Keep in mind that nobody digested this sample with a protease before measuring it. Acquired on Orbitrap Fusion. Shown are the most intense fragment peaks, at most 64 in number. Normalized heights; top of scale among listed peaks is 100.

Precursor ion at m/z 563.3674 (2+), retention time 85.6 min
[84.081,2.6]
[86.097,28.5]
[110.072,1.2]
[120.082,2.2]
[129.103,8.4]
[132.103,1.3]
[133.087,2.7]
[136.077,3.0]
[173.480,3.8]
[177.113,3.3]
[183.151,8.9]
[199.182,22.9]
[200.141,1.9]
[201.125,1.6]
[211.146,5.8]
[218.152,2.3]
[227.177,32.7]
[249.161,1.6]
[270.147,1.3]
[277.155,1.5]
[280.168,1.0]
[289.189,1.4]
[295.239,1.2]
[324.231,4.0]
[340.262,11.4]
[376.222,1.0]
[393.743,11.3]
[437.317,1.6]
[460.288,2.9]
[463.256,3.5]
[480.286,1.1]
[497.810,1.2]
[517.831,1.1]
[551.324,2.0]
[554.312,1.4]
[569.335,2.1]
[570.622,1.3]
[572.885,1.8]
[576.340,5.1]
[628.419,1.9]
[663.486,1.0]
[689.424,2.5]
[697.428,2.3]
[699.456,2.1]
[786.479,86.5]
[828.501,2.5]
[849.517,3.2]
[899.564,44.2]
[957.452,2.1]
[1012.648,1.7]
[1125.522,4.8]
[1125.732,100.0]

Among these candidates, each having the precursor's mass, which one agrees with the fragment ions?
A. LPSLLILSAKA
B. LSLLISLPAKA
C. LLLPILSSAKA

Candidate C. Compare the matched b and y ions: 5 for A, 4 for B and 14 for C.

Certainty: 99%
Fragment ions:
84.081,imm K-NH3
86.097,imm L/I
183.151,int(LP-CO)
199.182,a2
200.141,y2-H2O
201.125,y2-NH3
211.146,int(LP)
218.152,y2
227.177,b2
289.189,y3
324.231,int(LLP)
340.262,b3
376.222,y4
393.743,y8^2
437.317,b4
463.256,y5
569.335,int(PILSSA)
576.340,y6
663.486,b6
689.424,y7
786.479,y8
899.564,y9
1012.648,y10
1125.732,precursor